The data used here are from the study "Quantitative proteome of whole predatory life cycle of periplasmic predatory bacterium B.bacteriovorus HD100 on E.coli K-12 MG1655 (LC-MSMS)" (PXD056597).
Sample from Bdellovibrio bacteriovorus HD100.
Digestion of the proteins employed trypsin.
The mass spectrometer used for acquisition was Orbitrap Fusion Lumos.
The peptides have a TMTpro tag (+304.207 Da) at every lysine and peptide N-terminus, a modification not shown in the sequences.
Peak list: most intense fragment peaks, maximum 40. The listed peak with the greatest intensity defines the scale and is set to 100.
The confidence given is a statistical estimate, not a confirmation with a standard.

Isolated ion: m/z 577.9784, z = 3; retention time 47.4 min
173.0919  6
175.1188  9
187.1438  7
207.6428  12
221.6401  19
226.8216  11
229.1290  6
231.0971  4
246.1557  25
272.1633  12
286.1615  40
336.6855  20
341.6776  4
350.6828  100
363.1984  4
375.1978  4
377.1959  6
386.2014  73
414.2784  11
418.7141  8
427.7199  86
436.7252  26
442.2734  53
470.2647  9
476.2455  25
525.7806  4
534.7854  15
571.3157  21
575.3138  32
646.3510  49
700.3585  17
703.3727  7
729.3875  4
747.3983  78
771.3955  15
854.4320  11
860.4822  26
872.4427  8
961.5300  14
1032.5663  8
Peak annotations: 175.1188 [y1+], 246.1557 [y2+], 375.1978 [y3+], 476.2455 [y4+], 575.3138 [y5+], 646.3510 [y6+], 747.3983 [y7+], 860.4822 [y8+], 961.5300 [y9+], 1032.5663 [y10+], 442.2734 [b1+], 221.6401 [b1++], 571.3157 [b2+], 286.1615 [b2++], 700.3585 [b3+], 350.6828 [b3++], 771.3955 [b4+], 386.2014 [b4++], 872.4427 [b5+], 436.7252 [b5++], 229.1290 [y2-NH3+], 729.3875 [y7-H2O+], 341.6776 [b3-H2O++], 377.1959 [b4-H2O++], 854.4320 [b5-H2O+], 427.7199 [b5-H2O++], 534.7854 [b7-H2O++], 414.2784 [a1+], 173.0919 [internal-AT], 231.0971 [internal-TE]
Leading candidate: HEEATLTAVTEAR
ID confidence: 0.99
Calculated monoisotopic mass: 1730.9124 Da | Backbone bonds with an ion: 12 of 12 | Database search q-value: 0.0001 | Species: Bdellovibrio bacteriovorus | Order taken from the database: none